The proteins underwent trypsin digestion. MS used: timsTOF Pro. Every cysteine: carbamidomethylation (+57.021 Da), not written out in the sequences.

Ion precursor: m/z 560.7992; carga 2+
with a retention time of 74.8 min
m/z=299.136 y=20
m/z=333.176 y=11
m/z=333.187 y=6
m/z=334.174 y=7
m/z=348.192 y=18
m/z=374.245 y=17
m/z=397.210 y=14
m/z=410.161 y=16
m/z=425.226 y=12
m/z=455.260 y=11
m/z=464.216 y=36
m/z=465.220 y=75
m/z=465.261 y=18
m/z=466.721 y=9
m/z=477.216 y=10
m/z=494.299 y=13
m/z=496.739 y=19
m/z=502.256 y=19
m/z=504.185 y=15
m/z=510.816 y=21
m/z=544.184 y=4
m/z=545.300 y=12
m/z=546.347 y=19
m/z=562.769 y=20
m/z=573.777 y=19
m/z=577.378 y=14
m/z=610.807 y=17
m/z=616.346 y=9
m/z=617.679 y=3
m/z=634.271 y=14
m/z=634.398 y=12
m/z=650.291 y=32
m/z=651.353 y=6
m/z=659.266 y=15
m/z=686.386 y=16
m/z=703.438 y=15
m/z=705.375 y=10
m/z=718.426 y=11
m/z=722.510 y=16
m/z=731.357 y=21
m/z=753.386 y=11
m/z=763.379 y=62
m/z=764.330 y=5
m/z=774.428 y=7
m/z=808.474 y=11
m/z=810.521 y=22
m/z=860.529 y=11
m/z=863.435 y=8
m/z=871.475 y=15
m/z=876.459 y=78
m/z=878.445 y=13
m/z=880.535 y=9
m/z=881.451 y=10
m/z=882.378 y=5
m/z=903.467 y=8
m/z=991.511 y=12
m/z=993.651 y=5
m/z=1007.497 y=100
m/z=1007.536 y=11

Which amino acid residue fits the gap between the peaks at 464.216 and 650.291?
Spacing 186.075 -> tryptophan (W), residue mass 186.079.

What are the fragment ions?
- 333.176: y3
- 464.216: y4
- 650.291: y5
- 763.379: y6
- 876.459: y7
- 1007.497: y8
- 504.185: int. WMAD

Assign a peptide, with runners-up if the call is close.
IMIIWMADK
Estimated confidence: 99%

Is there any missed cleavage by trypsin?
None.